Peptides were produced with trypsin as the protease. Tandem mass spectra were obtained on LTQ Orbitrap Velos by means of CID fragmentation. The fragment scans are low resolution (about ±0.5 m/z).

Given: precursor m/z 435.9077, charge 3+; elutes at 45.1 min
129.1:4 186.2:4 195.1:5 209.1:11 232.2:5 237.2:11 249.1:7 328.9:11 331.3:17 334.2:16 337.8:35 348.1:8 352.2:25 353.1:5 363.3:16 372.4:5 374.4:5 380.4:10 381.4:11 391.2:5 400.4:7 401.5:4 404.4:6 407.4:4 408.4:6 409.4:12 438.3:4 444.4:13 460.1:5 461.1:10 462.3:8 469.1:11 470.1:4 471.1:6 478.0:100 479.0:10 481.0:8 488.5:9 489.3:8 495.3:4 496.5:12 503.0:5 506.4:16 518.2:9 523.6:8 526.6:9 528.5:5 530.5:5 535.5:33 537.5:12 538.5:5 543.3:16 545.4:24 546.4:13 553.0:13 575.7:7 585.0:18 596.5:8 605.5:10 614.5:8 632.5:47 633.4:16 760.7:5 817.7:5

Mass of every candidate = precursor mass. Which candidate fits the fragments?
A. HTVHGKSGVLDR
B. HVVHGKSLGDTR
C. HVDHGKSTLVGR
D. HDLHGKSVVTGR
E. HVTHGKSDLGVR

C, i.e. HVDHGKSTLVGR.

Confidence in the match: confident, 99%
Fragment matches: [(478.0, "y9²⁺"), (632.5, "y6"), (337.8, "b6²⁺"), (535.5, "y10²⁺"), (352.2, "b3"), (545.4, "y5"), (585.0, "y11²⁺"), (331.3, "y3"), (334.2, "b3-H2O"), (633.4, "y6 iso1"), (444.4, "y4"), (409.4, "y8²⁺"), (237.2, "b2"), (328.9, "b6-H2O²⁺"), (488.5, "b9²⁺"), (817.7, "y8"), (760.7, "y7"), (232.2, "y2"), (353.1, "b3 iso1")]